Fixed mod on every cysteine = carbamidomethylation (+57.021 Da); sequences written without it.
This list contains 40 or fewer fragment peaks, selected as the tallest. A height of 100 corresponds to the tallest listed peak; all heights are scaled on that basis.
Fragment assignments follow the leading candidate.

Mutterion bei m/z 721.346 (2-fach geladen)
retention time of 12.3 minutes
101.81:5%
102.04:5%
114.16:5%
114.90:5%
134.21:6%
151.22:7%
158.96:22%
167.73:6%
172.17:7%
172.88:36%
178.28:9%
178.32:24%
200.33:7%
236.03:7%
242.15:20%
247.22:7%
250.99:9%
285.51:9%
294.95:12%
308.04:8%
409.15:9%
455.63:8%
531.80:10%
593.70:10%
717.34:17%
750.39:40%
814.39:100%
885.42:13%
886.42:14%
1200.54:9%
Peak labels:
717.34  y6
814.39  y7
885.42  y8
1200.54  y11
242.15  b2
750.39  y7-CH4SO
886.42  y8 13C
Sequences that fit: {"LQNNSAPPPSM(ox)NR": "90%"}
Modifications: oxidation on M11
Elemental formula: C58H96N20O21S
Backbone bonds with an ion: 4 of 12
Protein: Replication protein A 70 kDa DNA-binding subunit (rpa1, Q01588)
Species: Xenopus laevis
Observed mass: 1440.677 Da
Order not fixed by the main ion series: L1-Q2, N3-S5, P8-R13

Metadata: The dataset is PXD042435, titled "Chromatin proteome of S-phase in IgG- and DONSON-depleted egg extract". The sample is from Xenopus laevis. Sample conditions: material: egg extract replicating chromatin; fraction: band 07. Proteolytic enzyme: trypsin. What were the spectra measured on? Orbitrap Fusion Lumos.